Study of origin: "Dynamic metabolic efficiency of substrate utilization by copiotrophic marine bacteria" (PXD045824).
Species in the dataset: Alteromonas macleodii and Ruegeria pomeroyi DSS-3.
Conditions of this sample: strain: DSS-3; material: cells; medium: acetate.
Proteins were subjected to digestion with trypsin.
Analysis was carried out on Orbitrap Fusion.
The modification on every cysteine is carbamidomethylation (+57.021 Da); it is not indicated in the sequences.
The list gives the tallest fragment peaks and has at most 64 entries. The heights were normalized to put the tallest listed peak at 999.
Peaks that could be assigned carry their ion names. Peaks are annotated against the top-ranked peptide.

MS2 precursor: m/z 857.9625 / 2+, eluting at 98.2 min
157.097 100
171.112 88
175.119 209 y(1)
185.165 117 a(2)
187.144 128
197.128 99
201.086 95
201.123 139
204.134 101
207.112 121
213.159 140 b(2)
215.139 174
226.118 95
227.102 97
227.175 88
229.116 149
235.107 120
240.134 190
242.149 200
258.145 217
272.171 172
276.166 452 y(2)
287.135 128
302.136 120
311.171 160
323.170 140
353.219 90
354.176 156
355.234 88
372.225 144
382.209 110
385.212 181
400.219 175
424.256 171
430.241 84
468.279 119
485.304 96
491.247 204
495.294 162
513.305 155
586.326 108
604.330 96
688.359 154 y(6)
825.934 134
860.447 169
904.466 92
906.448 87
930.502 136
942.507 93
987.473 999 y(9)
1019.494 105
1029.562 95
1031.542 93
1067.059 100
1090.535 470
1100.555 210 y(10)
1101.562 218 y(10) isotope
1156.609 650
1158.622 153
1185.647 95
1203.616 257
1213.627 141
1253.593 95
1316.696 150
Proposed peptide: VLTSTLLPSDLSPDTR (90%)
Mods: none
Calculated monoisotopic mass: 1713.9149 Da
Precursor error: -2.6 ppm
Backbone bonds with an ion: 6 of 15
From protein: ABC transporter, periplasmic substrate-binding protein, putative (SPO1552, Q5LT62)
Residues: 133-148
Protein's organism: Ruegeria pomeroyi
Precursor neutral mass: 1713.910 Da
Order not fixed by the main ion series: V1-L2, T3-L6, P8-D10, L11-D14